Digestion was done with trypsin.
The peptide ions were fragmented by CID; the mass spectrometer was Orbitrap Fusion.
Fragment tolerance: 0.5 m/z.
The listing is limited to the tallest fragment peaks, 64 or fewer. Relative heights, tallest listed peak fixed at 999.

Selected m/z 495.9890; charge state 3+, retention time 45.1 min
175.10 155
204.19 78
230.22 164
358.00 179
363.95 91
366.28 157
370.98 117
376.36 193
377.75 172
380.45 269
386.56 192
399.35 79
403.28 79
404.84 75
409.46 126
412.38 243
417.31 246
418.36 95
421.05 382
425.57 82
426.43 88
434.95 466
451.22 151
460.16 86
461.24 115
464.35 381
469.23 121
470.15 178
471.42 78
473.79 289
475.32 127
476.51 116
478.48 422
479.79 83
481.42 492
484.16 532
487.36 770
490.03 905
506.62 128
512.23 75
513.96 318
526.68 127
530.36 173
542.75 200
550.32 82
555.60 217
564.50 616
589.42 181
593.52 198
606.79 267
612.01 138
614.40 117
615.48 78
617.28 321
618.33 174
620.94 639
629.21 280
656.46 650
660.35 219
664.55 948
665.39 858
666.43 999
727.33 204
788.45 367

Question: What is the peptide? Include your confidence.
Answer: [+229.1629]-ATK[+229.1629]PAVTLAR
Match probability: 99%
Lower-ranked matches: nothing close

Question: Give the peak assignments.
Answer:
y1: 175.10
y4: 460.16
y7: 727.33
y9++: 593.52
b3++: 380.45
b5++: 464.35
b6++: 513.96
b7++: 564.50
b8++: 620.94
b9++: 656.46
prec-H2O+++: 490.03

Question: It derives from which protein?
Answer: Probable RNA-binding protein 19 (RBM19, Q9Y4C8), residues 812 to 821.

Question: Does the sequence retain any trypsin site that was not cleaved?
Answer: Missed sites: 0.

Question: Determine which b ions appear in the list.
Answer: b3, b5, b6, b7, b8 and b9.

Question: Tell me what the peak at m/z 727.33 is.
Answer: The annotation at m/z 727.33 is y7, which stands for the last 7 residues (PAVTLAR), charge 1+.